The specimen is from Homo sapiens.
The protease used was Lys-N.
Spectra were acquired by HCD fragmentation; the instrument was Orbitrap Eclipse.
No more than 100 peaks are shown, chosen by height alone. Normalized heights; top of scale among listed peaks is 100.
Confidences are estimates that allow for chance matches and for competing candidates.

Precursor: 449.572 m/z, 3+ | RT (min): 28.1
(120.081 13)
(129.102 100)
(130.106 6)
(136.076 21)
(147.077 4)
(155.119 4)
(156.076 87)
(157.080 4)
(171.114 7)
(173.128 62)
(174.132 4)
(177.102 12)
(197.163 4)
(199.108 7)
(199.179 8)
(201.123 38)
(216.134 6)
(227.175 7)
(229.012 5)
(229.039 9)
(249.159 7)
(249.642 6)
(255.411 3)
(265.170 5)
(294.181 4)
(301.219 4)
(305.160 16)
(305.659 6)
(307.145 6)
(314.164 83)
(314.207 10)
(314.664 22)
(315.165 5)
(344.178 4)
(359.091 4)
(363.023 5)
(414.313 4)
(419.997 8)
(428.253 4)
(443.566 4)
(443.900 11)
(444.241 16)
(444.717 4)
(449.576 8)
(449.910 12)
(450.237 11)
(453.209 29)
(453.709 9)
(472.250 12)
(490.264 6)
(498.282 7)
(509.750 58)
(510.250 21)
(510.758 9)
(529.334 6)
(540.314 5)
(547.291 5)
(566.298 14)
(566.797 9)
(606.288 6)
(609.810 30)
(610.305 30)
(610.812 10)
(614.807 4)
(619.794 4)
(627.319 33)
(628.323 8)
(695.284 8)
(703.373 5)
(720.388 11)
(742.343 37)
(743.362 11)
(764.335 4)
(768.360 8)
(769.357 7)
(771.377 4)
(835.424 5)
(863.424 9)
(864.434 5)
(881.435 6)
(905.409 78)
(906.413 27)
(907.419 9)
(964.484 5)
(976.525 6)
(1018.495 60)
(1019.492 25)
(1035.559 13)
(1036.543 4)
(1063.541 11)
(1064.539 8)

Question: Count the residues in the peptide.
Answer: The peptide is 11 residues long.

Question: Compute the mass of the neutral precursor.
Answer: Mass (neutral) 1345.694 Da, computed as (m/z − 1.00728) × 3.

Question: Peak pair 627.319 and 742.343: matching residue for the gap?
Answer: The gap equals 115.024 and corresponds to aspartate (D), which has a residue mass of 115.027.

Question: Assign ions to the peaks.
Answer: 156.08 -> y1; 498.28 -> y4; 249.64 -> y4^2; 627.32 -> y5; 314.16 -> y5^2; 742.34 -> y6; 905.41 -> y7; 453.21 -> y7^2; 1018.50 -> y8; 509.75 -> y8^2; 566.30 -> y9^2; 609.81 -> y10^2; 216.13 -> b2; 720.39 -> b6; 305.16 -> y5-18^2; 199.11 -> b2-17; 294.18 -> b5-18^2; 703.37 -> b6-17; 301.22 -> a3; 443.57 -> prec-18^3; 443.90 -> prec-17^3; 449.58 -> prec^3; 173.13 -> internal SI-28; 199.18 -> internal IL-28; 201.12 -> internal SI; 227.18 -> internal IL; 314.21 -> internal SIL; 472.25 -> internal ERSV; 136.08 -> Y immonium; 157.08 -> y1 13C; 174.13 -> internal SI-28 13C; 305.66 -> y5-18^2 13C; 314.66 -> y5^2 13C; 315.17 -> y5^2 13C2; 449.91 -> prec^3 13C; 453.71 -> y7^2 13C; 510.25 -> y8^2 13C; 566.80 -> y9^2 13C; 628.32 -> y5 13C; 906.41 -> y7 13C; 907.42 -> y7 13C2; 1019.49 -> y8 13C

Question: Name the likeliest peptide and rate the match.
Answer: KSILYDERSVH (99%)

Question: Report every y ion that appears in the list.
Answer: y1, y4, y5, y6, y7, y8, y9 and y10.

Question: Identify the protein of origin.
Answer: Proteasome subunit alpha type-2 (PSMA2, P25787), residues 53 to 63.